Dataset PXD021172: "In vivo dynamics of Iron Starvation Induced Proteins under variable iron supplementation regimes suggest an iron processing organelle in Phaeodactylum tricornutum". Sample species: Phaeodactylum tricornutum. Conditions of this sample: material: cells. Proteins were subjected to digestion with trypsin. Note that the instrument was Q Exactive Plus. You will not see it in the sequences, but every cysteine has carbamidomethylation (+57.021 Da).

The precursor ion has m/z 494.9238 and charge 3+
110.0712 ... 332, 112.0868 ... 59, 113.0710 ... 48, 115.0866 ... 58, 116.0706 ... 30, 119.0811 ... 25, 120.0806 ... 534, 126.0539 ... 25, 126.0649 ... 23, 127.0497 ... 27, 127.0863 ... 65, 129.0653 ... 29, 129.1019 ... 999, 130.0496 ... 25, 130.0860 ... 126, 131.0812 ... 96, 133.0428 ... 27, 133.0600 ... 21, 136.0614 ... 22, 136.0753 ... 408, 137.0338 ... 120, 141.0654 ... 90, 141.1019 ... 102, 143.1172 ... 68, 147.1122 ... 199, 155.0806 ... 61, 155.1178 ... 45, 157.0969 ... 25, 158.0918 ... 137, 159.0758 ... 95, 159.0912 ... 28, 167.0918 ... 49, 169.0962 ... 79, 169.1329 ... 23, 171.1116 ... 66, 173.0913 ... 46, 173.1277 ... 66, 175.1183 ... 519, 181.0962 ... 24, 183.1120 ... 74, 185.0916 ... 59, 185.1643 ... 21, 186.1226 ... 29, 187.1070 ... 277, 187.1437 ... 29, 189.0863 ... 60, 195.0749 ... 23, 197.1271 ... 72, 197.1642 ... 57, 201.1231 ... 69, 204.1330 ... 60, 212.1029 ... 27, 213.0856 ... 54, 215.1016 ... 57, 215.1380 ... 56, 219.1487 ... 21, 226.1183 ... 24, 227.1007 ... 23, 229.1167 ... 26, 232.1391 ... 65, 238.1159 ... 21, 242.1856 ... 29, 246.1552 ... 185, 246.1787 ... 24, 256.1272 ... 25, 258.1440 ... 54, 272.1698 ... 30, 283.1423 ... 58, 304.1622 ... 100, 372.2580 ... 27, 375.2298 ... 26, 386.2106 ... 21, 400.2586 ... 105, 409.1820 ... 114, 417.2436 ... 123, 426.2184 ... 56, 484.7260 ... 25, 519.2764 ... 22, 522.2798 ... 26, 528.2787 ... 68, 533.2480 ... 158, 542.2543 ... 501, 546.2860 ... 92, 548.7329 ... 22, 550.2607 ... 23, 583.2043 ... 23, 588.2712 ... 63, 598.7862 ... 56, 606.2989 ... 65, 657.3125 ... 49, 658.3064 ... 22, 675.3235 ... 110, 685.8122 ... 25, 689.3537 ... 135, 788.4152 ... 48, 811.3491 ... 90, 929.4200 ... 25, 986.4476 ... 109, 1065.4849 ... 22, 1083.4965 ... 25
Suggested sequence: KLSAPGTH[Oxidation]EELER [70%]; or anything else [30%]
What each peak is: 175.1183 -> y1 | 542.2543 -> y9^2 | 110.0712 -> imm H | 533.2480 -> y9-H2O^2 | 158.0918 -> y1-NH3 | 417.2436 -> y3 | 409.1820 -> internal-PGTH[Oxidation] | 675.3235 -> y5 | 986.4476 -> y8 | 400.2586 -> b4 | 304.1622 -> y2 | 546.2860 -> y4 | 811.3491 -> y6-NH3 | 528.2787 -> y4-H2O | 112.0868 -> imm R-NH3 | 657.3125 -> y5-H2O | 242.1856 -> b2 | 372.2580 -> a4 | 929.4200 -> y7 | 256.1272 -> internal-SAP | 484.7260 -> y8-H2O^2 | 1083.4965 -> y9 | 226.1183 -> internal-APG | 658.3064 -> y5-NH3 | 1065.4849 -> y9-H2O | 238.1159 -> internal-SAP-H2O